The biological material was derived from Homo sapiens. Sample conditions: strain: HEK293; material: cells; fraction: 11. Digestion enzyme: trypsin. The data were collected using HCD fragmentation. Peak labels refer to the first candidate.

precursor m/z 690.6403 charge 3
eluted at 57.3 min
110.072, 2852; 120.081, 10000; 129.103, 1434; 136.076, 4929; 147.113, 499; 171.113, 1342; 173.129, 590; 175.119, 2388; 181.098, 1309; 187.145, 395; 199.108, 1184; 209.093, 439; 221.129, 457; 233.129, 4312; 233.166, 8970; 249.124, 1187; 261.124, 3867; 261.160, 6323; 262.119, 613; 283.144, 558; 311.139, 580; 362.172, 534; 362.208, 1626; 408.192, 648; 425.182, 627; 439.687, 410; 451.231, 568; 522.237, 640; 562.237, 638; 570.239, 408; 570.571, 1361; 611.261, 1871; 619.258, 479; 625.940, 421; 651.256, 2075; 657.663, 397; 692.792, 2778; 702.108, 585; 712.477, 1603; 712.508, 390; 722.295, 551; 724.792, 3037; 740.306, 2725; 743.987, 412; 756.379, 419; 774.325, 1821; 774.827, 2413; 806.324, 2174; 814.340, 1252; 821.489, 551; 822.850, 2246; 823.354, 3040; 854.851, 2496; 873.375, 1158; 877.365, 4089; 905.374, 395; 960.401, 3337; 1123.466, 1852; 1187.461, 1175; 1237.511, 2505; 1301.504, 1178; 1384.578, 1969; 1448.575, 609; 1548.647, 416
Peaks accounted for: y_1 +R = 175.119, y_3 +FE = 451.231, y_4 +C(+57.02) = 611.261, y_5 +E = 740.306, y_6 +H = 877.365, y_8 +YM(+15.99) = 1187.461, y_9 +N = 1301.504, y_9 2+ = 651.256, y_10 +F = 1448.575, y_10 2+ = 724.792, y_11 2+ +Y = 806.324, y_12 2+ +P = 854.851, y_12 3+ = 570.239, y_13 2+ +T = 905.374, b_2 +IF = 261.160, b_3 +T = 362.208, y_5-H2O = 722.295, y_7-CH4SO = 960.401, y_8-CH4SO = 1123.466, y_9-CH4SO = 1237.511, y_9-CH4SO 2+ = 619.258, y_10-CH4SO = 1384.578, y_10-CH4SO 2+ = 692.792, y_11-CH4SO 2+ = 774.325, y_12-CH4SO 2+ = 822.850, y_13-CH4SO 2+ = 873.375, a_2 = 233.166, internal-TP-CO = 171.113, internal-TP-H2O = 181.098, internal-TP = 199.108, internal-FT-CO = 221.129, internal-PY-CO = 233.129, internal-FT = 249.124, internal-PY = 261.124, internal-FN = 262.119, internal-YF-CO = 283.144, internal-YF = 311.139, internal-TPY = 362.172, internal-PYF = 408.192, internal-YFN = 425.182, internal-PYFN = 522.237, imm. H = 110.072, imm. F = 120.081, imm. Y = 136.076, y_11-CH4SO 2+ isotope = 774.827, y_12-CH4SO 2+ isotope = 823.354
Possible peptides:
1. IFTPYFNYM(+15.99)HEC(+57.02)FER, probability 0.99
PTMs: oxidation on M9 and carbamidomethylation on C12; Molecular formula: C96H128N22O26S2; Calculated mass: 2068.8812 Da; Mass error: +8.6 ppm; Share of listed intensity explained: 89%; From protein: Sorting nexin-27 (SNX27, Q96L92); Location: 502-516; Protein's organism: Homo sapiens; Measured neutral mass: 2068.899 Da; Order not fixed by the main ion series: I1-F2, Y8-M9, F13-E14